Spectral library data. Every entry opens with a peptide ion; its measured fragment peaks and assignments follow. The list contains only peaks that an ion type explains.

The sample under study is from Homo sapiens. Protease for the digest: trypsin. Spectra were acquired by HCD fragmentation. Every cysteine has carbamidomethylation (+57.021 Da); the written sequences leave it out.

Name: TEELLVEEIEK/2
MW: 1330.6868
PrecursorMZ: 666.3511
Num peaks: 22
102.055 6 Imm-E
147.112 12 y1
203.102 90 a2
215.139 10 int. EL-CO
231.096 100 b2
243.133 12 int. EL
258.144 12 y2-H2O
259.092 6 int. EE
276.155 10 y2
356.216 5 int. ELL
358.159 17 int. VEE
360.138 50 b3
372.176 14 int. EEL
389.237 15 y3
455.214 6 b4-H2O
473.223 14 b4
518.279 17 y4
647.323 38 y5
746.390 54 y6
859.473 59 y7
972.554 33 y8
1101.596 41 y9
Match confidence: very high, 99%